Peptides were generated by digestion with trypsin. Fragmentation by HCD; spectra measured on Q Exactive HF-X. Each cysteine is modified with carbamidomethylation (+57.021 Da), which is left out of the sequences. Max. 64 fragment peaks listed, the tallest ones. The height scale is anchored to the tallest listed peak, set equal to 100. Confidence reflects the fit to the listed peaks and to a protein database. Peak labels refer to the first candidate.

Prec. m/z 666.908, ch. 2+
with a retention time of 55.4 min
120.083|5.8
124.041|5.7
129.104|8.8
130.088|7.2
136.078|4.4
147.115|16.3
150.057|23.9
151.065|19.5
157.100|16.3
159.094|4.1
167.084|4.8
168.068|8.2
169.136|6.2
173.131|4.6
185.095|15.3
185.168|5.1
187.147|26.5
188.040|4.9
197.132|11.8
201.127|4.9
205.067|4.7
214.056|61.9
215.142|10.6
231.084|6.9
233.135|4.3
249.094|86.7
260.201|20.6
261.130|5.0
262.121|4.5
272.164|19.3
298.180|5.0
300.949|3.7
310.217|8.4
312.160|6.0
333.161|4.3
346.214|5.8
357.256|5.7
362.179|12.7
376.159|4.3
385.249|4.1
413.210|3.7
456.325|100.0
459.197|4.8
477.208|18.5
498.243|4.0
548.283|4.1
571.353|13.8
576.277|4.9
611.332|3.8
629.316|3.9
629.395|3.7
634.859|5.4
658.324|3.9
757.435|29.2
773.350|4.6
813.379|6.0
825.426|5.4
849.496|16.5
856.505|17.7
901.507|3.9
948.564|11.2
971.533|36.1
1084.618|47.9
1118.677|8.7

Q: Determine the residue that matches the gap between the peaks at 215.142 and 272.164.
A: The separation is 57.022, consistent with glycine (G) at residue mass 57.021.

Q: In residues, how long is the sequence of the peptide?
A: Its length is 13 residues.

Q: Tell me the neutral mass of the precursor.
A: That works out to 1331.801 Da: (m/z − 1.00728) × 2.

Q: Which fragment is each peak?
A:
y1+ +K: 147.115
y3+ +AQ: 346.214
y8+: 849.496
y9+ +V: 948.564
y11+ +GL: 1118.677
b2+ +TL: 215.142
b3+ +G: 272.164
b4+ +L: 385.249
y1-H2O+: 129.104
y1-NH3+: 130.088
b2-H2O+: 197.132
b9-H2O+: 856.505
a2+: 187.147
a4+: 357.256
imm. Y: 136.078

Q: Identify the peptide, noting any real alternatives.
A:
1. TLGLVGYGLIAQK - 0.99

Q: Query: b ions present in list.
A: b2, b3 and b4.